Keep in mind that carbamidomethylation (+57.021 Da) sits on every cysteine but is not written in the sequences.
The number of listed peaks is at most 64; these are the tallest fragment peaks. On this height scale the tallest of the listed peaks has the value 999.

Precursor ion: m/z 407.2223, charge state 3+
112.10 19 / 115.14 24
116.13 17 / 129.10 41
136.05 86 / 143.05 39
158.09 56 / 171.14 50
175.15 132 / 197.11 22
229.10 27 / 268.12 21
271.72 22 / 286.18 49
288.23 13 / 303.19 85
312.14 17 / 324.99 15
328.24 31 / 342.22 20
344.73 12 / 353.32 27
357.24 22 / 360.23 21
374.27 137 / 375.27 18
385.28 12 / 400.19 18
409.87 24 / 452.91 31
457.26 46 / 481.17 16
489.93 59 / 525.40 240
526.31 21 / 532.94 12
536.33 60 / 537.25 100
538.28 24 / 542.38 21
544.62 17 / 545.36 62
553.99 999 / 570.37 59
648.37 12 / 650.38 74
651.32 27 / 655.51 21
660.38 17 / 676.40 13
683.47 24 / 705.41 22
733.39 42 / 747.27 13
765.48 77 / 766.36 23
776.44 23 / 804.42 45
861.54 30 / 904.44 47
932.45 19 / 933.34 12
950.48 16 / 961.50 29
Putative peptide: LGAGRDLYAGAR
Probability: 0.99
Modifications: none | Elemental formula: C52H86N18O16 | Calculated monoisotopic mass: 1218.6469 Da | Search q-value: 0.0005 | Observed mass: 1218.645 Da | Residues whose order the peaks leave open: G4-R5, G10-A11
Interpreted peaks: 136.05 = imm Y | 158.09 = y(1)-NH3 | 171.14 = b(2) | 175.15 = y(1) | 303.19 = y(3) | 357.24 = y(4)-NH3 | 374.27 = y(4) | 375.27 = y(4) isotope | 489.93 = y(9) 2+ | 525.40 = y(10) 2+ | 537.25 = y(5) | 538.28 = y(5) isotope | 553.99 = y(11) 2+ | 570.37 = b(6) | 650.38 = y(6) | 651.32 = y(6) isotope | 683.47 = b(7) | 765.48 = y(7) | 766.36 = y(7) isotope | 904.44 = y(8)-NH3 | 961.50 = y(9)-NH3

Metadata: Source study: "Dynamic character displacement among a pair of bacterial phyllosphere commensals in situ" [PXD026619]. Species listed for the study: Rhizobium sp. Leaf68 and Sphingomonas sp. Leaf257. The proteins had been digested by trypsin. Data were collected with HCD fragmentation on Orbitrap Fusion. Fragment tolerance: 0.5 m/z.